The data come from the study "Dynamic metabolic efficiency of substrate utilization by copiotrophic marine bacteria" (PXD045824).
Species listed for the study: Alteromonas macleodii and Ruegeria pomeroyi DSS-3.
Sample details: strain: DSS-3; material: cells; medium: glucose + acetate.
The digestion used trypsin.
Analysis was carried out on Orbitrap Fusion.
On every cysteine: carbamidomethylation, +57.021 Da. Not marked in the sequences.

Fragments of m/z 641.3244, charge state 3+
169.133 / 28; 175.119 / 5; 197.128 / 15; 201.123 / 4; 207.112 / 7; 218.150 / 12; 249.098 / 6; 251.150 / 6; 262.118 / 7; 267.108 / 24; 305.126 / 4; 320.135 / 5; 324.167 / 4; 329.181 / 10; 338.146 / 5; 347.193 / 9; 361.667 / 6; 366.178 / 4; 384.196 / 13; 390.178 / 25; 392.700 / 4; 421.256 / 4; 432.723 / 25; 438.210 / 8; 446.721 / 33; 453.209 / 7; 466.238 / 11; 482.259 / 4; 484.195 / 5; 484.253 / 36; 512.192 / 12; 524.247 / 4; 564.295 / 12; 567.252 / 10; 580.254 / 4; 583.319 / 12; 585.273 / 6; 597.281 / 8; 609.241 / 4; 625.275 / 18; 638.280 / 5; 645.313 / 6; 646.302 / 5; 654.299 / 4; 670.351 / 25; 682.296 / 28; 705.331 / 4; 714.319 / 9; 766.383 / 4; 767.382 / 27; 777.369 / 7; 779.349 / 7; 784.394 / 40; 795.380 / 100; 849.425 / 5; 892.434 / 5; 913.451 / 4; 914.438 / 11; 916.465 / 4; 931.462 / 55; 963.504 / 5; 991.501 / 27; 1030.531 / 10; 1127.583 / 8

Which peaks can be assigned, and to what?
218.150 -> y2 +AK | 347.193 -> y3 +E | 484.253 -> y4 +H | 583.319 -> y5 +V | 670.351 -> y6 +S | 784.394 -> y7 +N | 392.700 -> y7++ | 931.462 -> y8 +F | 466.238 -> y8++ | 1030.531 -> y9 +V | 1127.583 -> y10 +P | 564.295 -> y10++ | 512.192 -> b5 | 625.275 -> b6 +L | 682.296 -> b7 +G | 795.380 -> b8 +L | 892.434 -> b9 +P | 446.721 -> b9++ | 991.501 -> b10 +V | 201.123 -> y2-NH3 | 329.181 -> y3-H2O | 766.383 -> y7-H2O | 913.451 -> y8-H2O | 914.438 -> y8-NH3 | 777.369 -> b8-H2O | 484.195 -> a5 | 597.281 -> a6 | 654.299 -> a7 | 767.382 -> a8 | 963.504 -> a10 | 169.133 -> int(PV-CO) | 197.128 -> int(PV) | 249.098 -> int(EH-H2O) | 251.150 -> int(HL) | 262.118 -> int(FN) | 267.108 -> int(EH) | 320.135 -> int(HEA-H2O) | 324.167 -> int(SVH) | 338.146 -> int(HEA) | 366.178 -> int(VHE) | 421.256 -> int(HLGL) | 438.210 -> int(NSVH) | 453.209 -> int(SVHE)

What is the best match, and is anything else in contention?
{"GGMEHLGLPVFNSVHEAK": 0.99}

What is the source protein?
Succinate--CoA ligase [ADP-forming] subunit alpha (sucD, Q5LXC5, Ruegeria pomeroyi), residues 44 to 61.

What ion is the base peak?
For m/z 795.380, the assignment is b8: the first 8 residues (GGMEHLGL), charge 1+.

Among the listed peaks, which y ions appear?
y2, y3, y4, y5, y6, y7, y8, y9 and y10.

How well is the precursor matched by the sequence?
The computed m/z is 641.3245; the error is therefore -0.1 ppm.